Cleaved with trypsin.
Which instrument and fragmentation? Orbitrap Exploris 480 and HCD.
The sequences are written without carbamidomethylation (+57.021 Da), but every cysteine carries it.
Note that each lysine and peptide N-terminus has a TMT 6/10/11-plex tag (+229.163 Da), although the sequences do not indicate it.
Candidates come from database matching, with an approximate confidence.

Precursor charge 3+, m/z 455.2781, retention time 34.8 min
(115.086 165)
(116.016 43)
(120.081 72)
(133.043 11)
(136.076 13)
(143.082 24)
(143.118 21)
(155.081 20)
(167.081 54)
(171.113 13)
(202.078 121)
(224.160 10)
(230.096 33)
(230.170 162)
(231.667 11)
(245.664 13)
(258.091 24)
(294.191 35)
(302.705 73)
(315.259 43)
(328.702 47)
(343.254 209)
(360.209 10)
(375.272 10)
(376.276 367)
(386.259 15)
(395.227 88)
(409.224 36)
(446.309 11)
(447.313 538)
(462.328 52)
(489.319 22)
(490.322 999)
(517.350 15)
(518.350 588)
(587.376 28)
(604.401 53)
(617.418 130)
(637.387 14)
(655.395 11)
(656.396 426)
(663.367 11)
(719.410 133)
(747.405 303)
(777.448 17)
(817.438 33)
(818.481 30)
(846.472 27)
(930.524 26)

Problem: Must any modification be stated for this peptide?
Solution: Modifications to report: none.

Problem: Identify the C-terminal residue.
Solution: That is lysine (K).

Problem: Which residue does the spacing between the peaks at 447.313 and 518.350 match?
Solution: The residue matching the gap of 71.037 is alanine (A), residue mass 71.037.

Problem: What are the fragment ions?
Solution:
376.276: y1
447.313: y2
224.160: y2 2+
518.350: y3
617.418: y4
777.448: y5
343.254: b1
490.322: b2
587.376: b3
747.405: b4
846.472: b5
315.259: a1
462.328: a2
719.410: a4
818.481: a5
115.086: internal AA-CO
143.082: internal AA
143.118: internal VA-CO
171.113: internal VA
230.096: internal PC-CO
258.091: internal PC
120.081: imm F
133.043: imm C(cam)
230.170: intact tag

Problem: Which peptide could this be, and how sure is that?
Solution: LFPCVAAK, probability 99%